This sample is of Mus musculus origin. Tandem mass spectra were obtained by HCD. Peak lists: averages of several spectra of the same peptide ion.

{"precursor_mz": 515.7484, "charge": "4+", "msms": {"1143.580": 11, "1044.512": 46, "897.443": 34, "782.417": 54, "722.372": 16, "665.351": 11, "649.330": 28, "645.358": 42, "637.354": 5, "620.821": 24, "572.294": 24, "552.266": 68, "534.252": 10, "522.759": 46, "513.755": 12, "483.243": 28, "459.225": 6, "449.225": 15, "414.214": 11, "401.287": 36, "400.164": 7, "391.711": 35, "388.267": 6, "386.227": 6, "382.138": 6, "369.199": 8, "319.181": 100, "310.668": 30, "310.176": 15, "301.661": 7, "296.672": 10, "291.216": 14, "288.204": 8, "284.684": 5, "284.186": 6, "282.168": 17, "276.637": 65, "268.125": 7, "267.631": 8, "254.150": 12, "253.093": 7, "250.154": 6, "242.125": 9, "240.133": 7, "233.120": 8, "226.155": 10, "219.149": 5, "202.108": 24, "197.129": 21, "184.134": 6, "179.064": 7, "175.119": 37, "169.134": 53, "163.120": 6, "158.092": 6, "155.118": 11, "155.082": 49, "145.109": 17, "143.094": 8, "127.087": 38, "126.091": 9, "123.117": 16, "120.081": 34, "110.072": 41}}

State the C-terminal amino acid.
The residue is arginine (R).

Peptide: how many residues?
The peptide has 16 residues.

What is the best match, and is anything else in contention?
(itraq4)-HSNS(ph)LGPVFDHEDLLR
Confidence: probable, 95%

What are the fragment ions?
110.072 -> imm(H); 120.081 -> imm(F); 127.087 -> internal-GP-CO; 145.109 -> cleaved tag; 155.082 -> internal-GP; 158.092 -> y1-NH3; 169.134 -> internal-PV-CO; 175.119 -> y1; 197.129 -> internal-PV; 233.120 -> b3-H2O++; 242.125 -> b3++; 253.093 -> internal-DH; 254.150 -> internal-GPV; 276.637 -> b4-H3PO4++; 282.168 -> b1; 288.204 -> y2; 369.199 -> b2; 382.138 -> internal-DHE; 391.711 -> y6++; 400.164 -> internal-FDH; 401.287 -> y3; 414.214 -> y10+++; 449.225 -> y7++; 459.225 -> internal-PVFD; 483.243 -> b3; 513.755 -> y8-H2O++; 522.759 -> y8++; 552.266 -> b4-H3PO4; 572.294 -> y9++; 620.821 -> y10++; 645.358 -> y5; 649.330 -> y11++; 665.351 -> b5-H3PO4; 722.372 -> b6-H3PO4; 782.417 -> y6; 897.443 -> y7; 1044.512 -> y8; 1143.580 -> y9

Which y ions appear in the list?
y1, y2, y3, y5, y6, y7, y8, y9, y10 and y11.

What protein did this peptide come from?
Leucine-rich repeat serine/threonine-protein kinase 2 (Lrrk2, Q5S006), residues 932 to 947.

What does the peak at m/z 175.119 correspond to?
m/z 175.119 is y1: the last residue (R), charge 1+.